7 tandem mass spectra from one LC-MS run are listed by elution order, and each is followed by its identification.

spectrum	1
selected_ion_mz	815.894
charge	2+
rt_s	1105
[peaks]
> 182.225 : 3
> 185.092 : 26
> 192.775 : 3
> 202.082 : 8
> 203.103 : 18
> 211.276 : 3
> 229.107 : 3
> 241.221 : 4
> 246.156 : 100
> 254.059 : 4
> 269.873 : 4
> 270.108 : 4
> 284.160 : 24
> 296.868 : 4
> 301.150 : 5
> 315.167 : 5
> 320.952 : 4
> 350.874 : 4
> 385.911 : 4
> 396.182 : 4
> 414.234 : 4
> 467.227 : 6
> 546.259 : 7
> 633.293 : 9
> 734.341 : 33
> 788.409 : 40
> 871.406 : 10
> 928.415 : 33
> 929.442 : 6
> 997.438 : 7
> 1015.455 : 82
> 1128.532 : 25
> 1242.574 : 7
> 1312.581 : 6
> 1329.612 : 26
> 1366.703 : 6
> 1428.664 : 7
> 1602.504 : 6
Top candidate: TTVSNLSGHTSANDAR [near certain, 99%]
Matched intensity: 80%; Order not fixed by the main ion series: A12-D14, A15-R16
Labelled peaks:
185.092  b2-H2O
202.082  int(SN)
203.103  b2
246.156  y2
284.160  b3-H2O
301.150  int(VSN)
315.167  int(SNL)
414.234  int(VSNL)
546.259  y5
633.293  y6
734.341  y7
871.406  y8
928.415  y9
997.438  y10-H2O
1015.455  y10
1128.532  y11
1242.574  y12
1312.581  y13-NH3
1329.612  y13
1428.664  y14

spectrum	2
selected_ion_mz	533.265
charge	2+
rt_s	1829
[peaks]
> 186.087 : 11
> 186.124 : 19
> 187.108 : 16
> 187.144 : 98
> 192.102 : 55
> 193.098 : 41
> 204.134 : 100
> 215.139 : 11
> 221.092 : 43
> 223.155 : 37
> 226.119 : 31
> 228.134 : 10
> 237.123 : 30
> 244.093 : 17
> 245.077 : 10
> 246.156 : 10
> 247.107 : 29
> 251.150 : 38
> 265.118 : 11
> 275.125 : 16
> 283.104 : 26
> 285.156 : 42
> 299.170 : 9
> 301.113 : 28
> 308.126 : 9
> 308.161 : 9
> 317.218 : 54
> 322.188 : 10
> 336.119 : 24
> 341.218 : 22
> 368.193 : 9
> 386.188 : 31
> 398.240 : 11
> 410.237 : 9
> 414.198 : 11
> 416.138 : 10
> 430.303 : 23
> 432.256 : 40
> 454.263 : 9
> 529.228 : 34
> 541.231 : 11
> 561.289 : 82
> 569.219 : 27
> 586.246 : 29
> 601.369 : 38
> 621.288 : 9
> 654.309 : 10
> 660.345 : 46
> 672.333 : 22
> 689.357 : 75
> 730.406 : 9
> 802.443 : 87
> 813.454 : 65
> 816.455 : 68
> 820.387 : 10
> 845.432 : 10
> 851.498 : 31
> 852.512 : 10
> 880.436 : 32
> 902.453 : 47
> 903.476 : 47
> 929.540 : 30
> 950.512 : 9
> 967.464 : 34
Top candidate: YGDEGNLIGK [near certain, 99%]
Matched intensity: 31%; Order not fixed by the main ion series: G5-N6, G9-K10
Labelled peaks:
186.124  y2-H2O
187.108  y2-NH3
193.098  a2
204.134  y2
221.092  b2
283.104  int(EGN-H2O)
285.156  int(GNL)
301.113  int(EGN)
308.126  a3
317.218  y3
336.119  b3
341.218  int(NLI)
398.240  int(GNLI)
414.198  int(EGNL)
416.138  int(DEGN)
430.303  y4
601.369  y6
730.406  y7
845.432  y8
902.453  y9

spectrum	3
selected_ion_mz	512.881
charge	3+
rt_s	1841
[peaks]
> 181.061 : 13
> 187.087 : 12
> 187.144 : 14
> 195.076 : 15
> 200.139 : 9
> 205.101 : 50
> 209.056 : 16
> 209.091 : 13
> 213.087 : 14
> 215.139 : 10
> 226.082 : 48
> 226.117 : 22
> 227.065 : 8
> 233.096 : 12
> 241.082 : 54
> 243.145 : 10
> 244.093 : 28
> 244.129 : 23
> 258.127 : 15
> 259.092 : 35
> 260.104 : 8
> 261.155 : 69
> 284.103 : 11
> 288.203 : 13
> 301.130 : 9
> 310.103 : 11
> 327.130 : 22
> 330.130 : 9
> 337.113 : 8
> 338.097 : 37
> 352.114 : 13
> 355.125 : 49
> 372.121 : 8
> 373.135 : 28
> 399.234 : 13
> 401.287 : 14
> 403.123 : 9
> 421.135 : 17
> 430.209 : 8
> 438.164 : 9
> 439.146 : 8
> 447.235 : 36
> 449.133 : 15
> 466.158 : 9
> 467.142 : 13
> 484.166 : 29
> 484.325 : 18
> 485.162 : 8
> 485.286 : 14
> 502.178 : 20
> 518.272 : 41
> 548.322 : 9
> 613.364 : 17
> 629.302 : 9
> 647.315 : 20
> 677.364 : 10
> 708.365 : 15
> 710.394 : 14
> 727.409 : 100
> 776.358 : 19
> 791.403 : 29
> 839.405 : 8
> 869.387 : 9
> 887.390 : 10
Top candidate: ENEEMQEEAWNK [near certain, 99%]
Matched intensity: 37%; Order not fixed by the main ion series: E1-N2, M5-Q6, N11-K12
Labelled peaks:
226.082  b2-H2O
227.065  b2-NH3
243.145  y2-H2O
244.093  b2
244.129  y2-NH3
261.155  y2
330.130  int(EEA)
355.125  b3-H2O
373.135  b3
430.209  y3-NH3
447.235  y3
484.166  b4-H2O
502.178  b4
518.272  y4
629.302  y5-H2O
647.315  y5
776.358  y6
887.390  y7-NH3
Likely also present: TMNEM[Oxidation]IIR (2+, m/z 512.25): b2 233.096, y2 288.203, y3 401.287, y4 548.322, y5 677.364, y6 791.403

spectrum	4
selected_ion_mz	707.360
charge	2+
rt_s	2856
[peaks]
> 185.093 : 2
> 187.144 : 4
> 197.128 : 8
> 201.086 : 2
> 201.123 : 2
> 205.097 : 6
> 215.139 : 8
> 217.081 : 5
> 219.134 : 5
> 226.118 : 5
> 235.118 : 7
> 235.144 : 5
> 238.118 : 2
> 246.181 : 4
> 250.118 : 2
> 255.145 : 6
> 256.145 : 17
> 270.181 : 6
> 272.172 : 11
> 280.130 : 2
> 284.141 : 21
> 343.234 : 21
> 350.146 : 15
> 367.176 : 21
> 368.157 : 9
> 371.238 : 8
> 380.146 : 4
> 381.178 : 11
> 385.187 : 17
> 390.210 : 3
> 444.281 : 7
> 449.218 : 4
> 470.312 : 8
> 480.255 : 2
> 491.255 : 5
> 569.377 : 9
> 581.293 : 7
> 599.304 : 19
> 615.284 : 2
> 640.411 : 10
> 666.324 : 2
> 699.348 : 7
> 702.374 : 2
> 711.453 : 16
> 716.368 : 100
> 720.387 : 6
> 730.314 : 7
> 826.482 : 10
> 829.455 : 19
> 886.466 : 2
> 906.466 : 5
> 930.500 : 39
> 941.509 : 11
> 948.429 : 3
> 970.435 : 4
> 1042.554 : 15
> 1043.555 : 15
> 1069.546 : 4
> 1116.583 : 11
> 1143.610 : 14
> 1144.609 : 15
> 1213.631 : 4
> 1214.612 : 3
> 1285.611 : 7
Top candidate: KSEYWFETPVK [very likely, 90%]
Matched intensity: 10%; Order not fixed by the main ion series: S2-E3, F6-E7, V10-K11
Labelled peaks:
246.181  y2
343.234  y3
444.281  y4
702.374  y6-H2O
720.387  y6
906.466  y7
970.435  b7
1069.546  y8
1285.611  y10
Likely also present: EAPWTLPQTGSAR (2+, m/z 707.36): b2 201.086, y4 390.210, y5 491.255, y7 716.368, y8 829.455, y9 930.500, y10 1116.583, y11 1213.631

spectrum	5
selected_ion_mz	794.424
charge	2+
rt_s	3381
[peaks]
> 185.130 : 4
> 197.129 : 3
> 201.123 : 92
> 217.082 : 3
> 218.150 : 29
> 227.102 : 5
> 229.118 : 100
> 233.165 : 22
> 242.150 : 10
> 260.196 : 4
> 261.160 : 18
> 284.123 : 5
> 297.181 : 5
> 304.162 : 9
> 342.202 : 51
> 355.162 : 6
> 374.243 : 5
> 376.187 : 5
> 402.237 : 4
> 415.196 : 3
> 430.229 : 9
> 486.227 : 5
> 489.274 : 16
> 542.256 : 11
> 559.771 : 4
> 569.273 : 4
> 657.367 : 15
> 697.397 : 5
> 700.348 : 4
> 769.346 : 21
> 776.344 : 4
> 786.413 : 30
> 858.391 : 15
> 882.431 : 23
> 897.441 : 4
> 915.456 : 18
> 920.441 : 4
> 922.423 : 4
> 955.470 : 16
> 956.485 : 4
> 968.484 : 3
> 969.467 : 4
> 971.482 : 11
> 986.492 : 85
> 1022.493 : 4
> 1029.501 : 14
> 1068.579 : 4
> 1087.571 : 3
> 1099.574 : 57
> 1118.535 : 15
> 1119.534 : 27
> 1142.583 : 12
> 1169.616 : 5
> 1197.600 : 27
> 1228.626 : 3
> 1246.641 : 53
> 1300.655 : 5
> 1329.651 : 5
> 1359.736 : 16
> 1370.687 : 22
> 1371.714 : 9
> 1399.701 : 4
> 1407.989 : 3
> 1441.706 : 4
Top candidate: DILFLAEERAPDAK [near certain, 99%]
Matched intensity: 68%; Order not fixed by the main ion series: D1-I2, P11-D12, A13-K14
Labelled peaks:
185.130  int(LA)
201.123  a2
218.150  y2
229.118  b2
233.165  int(LF-CO)
261.160  int(LF)
284.123  int(APD)
342.202  b3
355.162  int(APDA)
374.243  int(ILF)
415.196  int(EER)
430.229  y4
486.227  int(AEER)
489.274  b4
657.367  y6
786.413  y7
897.441  y8-H2O
915.456  y8
968.484  y9-H2O
969.467  y9-NH3
986.492  y9
1087.571  b9
1099.574  y10
1228.626  y11-H2O
1246.641  y11
1359.736  y12
1370.687  b12

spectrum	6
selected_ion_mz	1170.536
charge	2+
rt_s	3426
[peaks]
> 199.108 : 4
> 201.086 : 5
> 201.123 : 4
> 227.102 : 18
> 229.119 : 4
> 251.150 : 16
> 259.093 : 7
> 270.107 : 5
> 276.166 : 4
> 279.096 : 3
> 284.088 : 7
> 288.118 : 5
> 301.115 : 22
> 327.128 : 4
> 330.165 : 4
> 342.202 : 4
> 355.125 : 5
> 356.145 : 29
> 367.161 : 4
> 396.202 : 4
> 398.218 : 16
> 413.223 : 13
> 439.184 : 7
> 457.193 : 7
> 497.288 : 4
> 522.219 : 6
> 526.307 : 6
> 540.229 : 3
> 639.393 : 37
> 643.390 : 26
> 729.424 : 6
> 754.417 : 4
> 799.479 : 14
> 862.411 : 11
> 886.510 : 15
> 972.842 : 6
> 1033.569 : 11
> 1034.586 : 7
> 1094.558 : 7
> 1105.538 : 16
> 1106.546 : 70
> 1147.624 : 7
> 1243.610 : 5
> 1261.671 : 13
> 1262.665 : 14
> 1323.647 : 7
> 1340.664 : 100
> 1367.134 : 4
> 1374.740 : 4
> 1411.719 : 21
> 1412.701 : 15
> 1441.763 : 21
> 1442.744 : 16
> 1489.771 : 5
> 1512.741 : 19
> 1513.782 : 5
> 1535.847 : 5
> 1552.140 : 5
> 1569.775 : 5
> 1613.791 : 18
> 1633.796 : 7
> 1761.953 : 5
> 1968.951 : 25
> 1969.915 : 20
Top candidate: GNEAPEETTAPC[Carbamidomethyl]SLEDLLHTR [very likely, 90%]
Matched intensity: 43%; Order not fixed by the main ion series: G1-E3, P5-E7, C12-E15, T20-R21
Labelled peaks:
276.166  y2
284.088  b3-NH3
301.115  b3
330.165  int(SLE)
342.202  int(DLL)
355.125  b4-NH3
356.145  int(PEE)
396.202  y3-NH3
413.223  y3
457.193  int(PEET)
526.307  y4
639.393  y5
754.417  y6
1243.610  y10
1323.647  y11-NH3
1340.664  y11
1411.719  y12
1512.741  y13
1613.791  y14
1968.951  y17

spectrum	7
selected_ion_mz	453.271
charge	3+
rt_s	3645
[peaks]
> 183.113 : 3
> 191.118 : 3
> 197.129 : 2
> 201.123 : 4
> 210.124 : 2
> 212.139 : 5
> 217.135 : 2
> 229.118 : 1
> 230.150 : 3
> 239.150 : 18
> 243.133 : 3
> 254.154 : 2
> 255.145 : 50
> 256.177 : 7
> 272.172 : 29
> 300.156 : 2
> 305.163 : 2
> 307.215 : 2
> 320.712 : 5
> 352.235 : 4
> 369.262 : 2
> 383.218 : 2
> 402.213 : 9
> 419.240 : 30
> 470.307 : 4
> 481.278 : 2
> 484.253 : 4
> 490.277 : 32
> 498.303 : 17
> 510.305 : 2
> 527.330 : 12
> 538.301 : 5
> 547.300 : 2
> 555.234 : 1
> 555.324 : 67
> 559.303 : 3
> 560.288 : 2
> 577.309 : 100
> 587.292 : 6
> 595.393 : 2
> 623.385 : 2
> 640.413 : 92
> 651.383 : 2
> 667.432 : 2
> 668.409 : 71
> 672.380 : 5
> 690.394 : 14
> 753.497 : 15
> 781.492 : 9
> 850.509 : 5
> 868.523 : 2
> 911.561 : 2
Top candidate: VRIEGLLSAFPR [near certain, 99%]
Matched intensity: 92%; Order not fixed by the main ion series: V1-R2, P11-R12
Labelled peaks:
183.113  int(LS-H2O)
201.123  int(LS)
210.124  y3²⁺
239.150  b2-NH3
243.133  int(IE)
255.145  y2-NH3
256.177  b2
272.172  y2
300.156  int(IEG)
352.235  b3-NH3
369.262  b3
402.213  y3-NH3
419.240  y3
470.307  a4
481.278  b4-NH3
490.277  y4
498.303  b4
527.330  a5
538.301  b5-NH3
555.324  b5
559.303  y5-H2O
560.288  y5-NH3
577.309  y5
640.413  a6
651.383  b6-NH3
668.409  b6
672.380  y6-H2O
690.394  y6
753.497  a7
781.492  b7
850.509  b8-H2O
868.523  b8

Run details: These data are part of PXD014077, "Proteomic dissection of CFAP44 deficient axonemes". Sampled organism(s): Leishmania mexicana MHOM/GT/2001/U1103. The sample: strain: MHOM/GT/2001/U1103 Cas9 T7; material: flagellar skeletons (axonemes) of promastigotes; genotype: parental (Cas9 T7); extract: detergent- and salt-insoluble flagellar skeleton fraction. For digestion, trypsin was used. MS2 spectra: HCD, acquired on Q Exactive.